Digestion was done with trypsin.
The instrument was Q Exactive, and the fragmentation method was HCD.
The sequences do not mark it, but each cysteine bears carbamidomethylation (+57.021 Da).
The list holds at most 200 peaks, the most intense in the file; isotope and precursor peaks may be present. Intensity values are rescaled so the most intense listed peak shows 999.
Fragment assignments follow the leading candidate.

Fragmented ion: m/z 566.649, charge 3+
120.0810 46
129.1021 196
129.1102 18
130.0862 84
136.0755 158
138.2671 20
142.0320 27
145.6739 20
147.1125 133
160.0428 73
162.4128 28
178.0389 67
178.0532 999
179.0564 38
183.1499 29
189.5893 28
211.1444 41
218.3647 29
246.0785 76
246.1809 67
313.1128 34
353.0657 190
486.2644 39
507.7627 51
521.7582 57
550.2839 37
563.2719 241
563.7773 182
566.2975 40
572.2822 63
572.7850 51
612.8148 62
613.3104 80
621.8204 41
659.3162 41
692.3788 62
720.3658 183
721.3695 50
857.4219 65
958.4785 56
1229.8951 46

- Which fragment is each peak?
  y1-H2O (129.10), y1-NH3 (130.09), Imm-Y (136.08), y1 (147.11), y2 (246.18), b4 (486.26), b9^2+ (521.76), b10-H2O^2+ (563.27), b10-H2O^2+ isotope (563.78), b10^2+ (572.28), b10^2+ isotope (572.79), b11-H2O^2+ (612.81), b11-NH3^2+ (613.31), b11^2+ (621.82), b6 (720.37), b6 isotope (721.37), b7 (857.42)

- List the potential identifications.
  SRLEAYHGQTVPLVK
Estimated probability: 0.99

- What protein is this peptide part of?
  Adenylate kinase 2, mitochondrial (ak2, B5XCA1), residues 187 to 201; the same sequence is also encoded elsewhere (other genes: 1).